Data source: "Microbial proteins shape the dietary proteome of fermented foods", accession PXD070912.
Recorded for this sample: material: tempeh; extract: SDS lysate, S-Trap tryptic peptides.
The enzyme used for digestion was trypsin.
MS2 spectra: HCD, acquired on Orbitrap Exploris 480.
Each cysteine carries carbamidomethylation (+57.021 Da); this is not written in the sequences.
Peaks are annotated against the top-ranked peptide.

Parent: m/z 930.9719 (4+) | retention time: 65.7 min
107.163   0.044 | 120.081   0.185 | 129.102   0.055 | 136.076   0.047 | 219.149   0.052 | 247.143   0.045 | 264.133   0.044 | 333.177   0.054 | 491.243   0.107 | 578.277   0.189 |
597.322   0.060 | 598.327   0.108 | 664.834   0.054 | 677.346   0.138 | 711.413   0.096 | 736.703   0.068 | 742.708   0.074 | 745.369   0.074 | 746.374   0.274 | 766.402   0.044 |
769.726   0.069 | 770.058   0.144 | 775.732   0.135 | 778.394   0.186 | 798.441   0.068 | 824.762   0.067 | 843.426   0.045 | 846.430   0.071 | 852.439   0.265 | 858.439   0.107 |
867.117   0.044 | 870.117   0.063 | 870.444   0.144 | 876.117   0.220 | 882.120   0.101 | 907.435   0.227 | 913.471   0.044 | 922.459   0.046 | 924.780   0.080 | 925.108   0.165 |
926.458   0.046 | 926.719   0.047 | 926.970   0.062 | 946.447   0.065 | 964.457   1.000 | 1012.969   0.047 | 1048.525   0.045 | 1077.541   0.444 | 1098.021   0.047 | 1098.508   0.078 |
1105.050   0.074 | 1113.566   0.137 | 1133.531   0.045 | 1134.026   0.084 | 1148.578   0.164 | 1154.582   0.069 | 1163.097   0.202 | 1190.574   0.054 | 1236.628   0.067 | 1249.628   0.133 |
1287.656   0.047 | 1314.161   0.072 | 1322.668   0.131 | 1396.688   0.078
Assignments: y(3) +GEK 333.177 | y(5) +SA 491.243 | y(6) +S 578.277 | y(7) +V 677.346 | y(8) +T 778.394 | y(9) +E 907.435 | y(10) +G 964.457 | y(11) +I 1077.541 | y(12) +A 1148.578 | y(13) +T 1249.628 | y(14) +F 1396.688 | b(12)++ 664.834 | b(21)++ 1113.566 | b(21)+++ 742.708 | b(22)++ +V 1163.097 | b(22)+++ 775.732 | b(23)++ +F 1236.628 | b(23)+++ 824.762 | b(24)+++ +T 858.439 | b(25)++ +A 1322.668 | b(25)+++ 882.120 | y(1)-H2O 129.102 | y(10)-H2O 946.447 | b(21)-NH3++ 1105.050 | b(22)-NH3++ 1154.582 | b(25)-NH3++ 1314.161 | a(2) 264.133 | parent-NH3++++ 926.719 | internal VF-CO 219.149 | internal VF 247.143 | Imm-F 120.081 | Imm-Y 136.076 | parent-NH3++++ M+1 926.970
Possible sequences:
#1 QYAQKPKPSEGNPQKEGTGSIVFTAIGETVSSAGEK | probable, 90%
Modifications: none
Formula: C161H258N44O57
Mass error: -1.5 ppm
Bond coverage: 13 of 35
Stretches of unproven order: Q1-N12, P13-I21, S32-A33, G34-K36